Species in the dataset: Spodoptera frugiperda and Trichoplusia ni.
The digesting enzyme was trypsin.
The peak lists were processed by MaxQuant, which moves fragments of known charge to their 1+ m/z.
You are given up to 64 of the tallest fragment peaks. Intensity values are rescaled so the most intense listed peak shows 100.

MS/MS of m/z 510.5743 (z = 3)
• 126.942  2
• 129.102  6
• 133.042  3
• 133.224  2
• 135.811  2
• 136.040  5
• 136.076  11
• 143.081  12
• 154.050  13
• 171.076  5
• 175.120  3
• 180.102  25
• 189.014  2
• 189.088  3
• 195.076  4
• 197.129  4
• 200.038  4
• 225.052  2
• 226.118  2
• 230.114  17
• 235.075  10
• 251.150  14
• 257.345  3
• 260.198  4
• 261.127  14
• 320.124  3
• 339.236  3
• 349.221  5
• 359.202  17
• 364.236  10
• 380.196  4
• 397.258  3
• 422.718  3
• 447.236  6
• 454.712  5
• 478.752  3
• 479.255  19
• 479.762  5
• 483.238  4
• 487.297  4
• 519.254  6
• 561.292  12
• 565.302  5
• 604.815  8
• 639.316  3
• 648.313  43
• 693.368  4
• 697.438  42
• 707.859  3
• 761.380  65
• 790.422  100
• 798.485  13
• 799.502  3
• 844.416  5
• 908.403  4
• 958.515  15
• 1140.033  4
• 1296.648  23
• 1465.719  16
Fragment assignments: 175.120 [y1] | 359.202 [y3] | 487.297 [y4] | 697.438 [y6] | 349.221 [y6^2] | 798.485 [y7] | 958.515 [y8] | 479.762 [y8^2] | 561.292 [y9^2] | 604.815 [y10^2] | 235.075 [b2] | 639.316 [y11-18^2] | 171.076 [b2-64] | 133.042 [C(cam) immonium] | 136.076 [Y immonium]
Likeliest peptide: SM[Oxidation]SSYC[Carbamidomethyl]TPLKPSR (confidence 99%)
Modifications: oxidation on M2 and carbamidomethylation on C6 | Molecular formula: C63H104N18O22S2 | Monoisotopic mass: 1528.7014 Da | Error: -0.2 ppm | Matched intensity: 24% | Bond coverage: 9 of 12 | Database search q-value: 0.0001 | Measured neutral mass: 1528.701 Da